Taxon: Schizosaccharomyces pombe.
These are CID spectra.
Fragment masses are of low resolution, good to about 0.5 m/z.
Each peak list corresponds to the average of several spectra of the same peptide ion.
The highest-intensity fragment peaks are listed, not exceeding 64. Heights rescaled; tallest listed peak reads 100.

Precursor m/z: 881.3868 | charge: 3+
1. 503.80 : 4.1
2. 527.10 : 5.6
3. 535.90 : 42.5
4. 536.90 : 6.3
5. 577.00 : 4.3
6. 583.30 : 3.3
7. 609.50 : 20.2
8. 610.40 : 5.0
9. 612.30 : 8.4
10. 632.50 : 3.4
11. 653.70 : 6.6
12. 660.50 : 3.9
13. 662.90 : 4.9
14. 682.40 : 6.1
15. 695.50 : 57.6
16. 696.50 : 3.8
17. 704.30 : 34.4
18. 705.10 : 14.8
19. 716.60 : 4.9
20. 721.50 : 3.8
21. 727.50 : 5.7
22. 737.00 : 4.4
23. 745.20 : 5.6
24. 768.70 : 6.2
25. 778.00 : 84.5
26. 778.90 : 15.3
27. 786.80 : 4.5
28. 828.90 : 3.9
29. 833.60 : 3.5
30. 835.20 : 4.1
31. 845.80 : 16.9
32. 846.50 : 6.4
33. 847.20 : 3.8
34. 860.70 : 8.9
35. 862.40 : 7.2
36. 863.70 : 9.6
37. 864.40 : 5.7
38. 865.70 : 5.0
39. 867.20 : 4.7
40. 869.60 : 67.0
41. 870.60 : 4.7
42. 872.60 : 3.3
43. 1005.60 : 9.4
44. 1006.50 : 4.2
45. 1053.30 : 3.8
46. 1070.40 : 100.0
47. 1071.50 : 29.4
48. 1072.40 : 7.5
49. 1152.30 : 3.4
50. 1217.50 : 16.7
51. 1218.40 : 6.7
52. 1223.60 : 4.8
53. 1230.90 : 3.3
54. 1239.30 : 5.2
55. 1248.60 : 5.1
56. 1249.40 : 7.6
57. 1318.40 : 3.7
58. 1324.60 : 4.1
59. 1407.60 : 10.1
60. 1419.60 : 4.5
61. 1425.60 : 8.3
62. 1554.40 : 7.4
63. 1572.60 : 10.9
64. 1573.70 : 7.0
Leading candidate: TPDSDTQM(ox)IFATTFPQDM(ox)C(cam)YLK - fairly confident, 90%
Mods: oxidation on M8, oxidation on M18 and carbamidomethylation on C19 | Elemental formula: C114H172N26O40S3 | Calculated monoisotopic mass: 2641.1386 Da | Matched intensity: 55% | Backbone bonds with an ion: 8 of 21 | From protein: C-22 sterol desaturase ERG5 (erg5, O13820)
Fragment matches: y8^2 535.90, y4 583.30, y9^2 609.50, b11^2 612.30, b12^2 662.90, b13-H2O^2 704.30, b7 745.20, b14-H2O^2 778.00, b14^2 786.80, b9 1005.60, b9+i 1006.50, y8 1070.40, y8+i 1071.50, y9 1217.50, y9+i 1218.40, b11 1223.60, b21^2 1248.60, b12 1324.60, b13-H2O 1407.60, y11 1419.60, b13 1425.60, b14 1572.60, b14+i 1573.70